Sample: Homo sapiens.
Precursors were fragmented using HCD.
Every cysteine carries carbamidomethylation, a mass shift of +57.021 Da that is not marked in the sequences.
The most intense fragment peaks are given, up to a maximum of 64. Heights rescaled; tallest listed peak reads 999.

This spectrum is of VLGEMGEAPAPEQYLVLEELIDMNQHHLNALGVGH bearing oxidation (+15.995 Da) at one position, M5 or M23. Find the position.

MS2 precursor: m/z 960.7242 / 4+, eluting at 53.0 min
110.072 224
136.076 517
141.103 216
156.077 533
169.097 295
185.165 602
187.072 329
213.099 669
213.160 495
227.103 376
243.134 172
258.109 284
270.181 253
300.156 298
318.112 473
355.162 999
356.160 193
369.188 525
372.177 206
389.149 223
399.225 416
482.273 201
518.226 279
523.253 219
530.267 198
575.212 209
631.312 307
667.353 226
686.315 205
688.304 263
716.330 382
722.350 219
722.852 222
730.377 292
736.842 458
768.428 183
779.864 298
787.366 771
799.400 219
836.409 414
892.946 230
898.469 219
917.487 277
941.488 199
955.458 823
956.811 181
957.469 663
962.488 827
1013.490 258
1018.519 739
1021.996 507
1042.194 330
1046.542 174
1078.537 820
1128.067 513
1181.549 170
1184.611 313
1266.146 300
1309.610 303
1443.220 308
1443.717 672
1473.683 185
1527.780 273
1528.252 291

The assignment to M23 agrees with b10 at 955.458, y25+++ at 962.488 and y19++ at 1078.537, while the assignment to M5 does not. The site turns out to be M23: VLGEMGEAPAPEQYLVLEELIDM[+15.9949]NQHHLNALGVGH.

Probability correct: 99%
Marked peaks: {"110.072": "Imm-H", "136.076": "Imm-Y", "141.103": "AP-CO internal", "156.077": "y1", "169.097": "AP internal", "185.165": "a2", "187.072": "GE internal", "213.099": "y2", "213.160": "b2", "227.103": "PE internal", "243.134": "LE internal", "258.109": "EQ internal", "270.181": "b3", "300.156": "LGE internal", "318.112": "GEM internal", "355.162": "PEQ internal", "369.188": "y4", "372.177": "LEE internal", "389.149": "MGEA internal", "399.225": "b4", "482.273": "y5", "518.226": "PEQY internal", "523.253": "PAPEQ internal", "530.267": "b5", "631.312": "PEQYL internal", "667.353": "y7", "686.315": "PAPEQY internal", "716.330": "b7", "722.350": "y13++", "722.852": "y13++ isotope", "730.377": "PEQYLV internal", "779.864": "y14++", "787.366": "b8", "836.409": "y15++", "892.946": "y16++", "955.458": "b10", "957.469": "y17++", "962.488": "y25+++", "1018.519": "y27+++", "1021.996": "y18++", "1042.194": "y28+++", "1078.537": "y19++", "1128.067": "y20++", "1181.549": "b12", "1184.611": "y21++", "1266.146": "y22++", "1309.610": "b13", "1443.220": "y25++", "1443.717": "y25++ isotope"}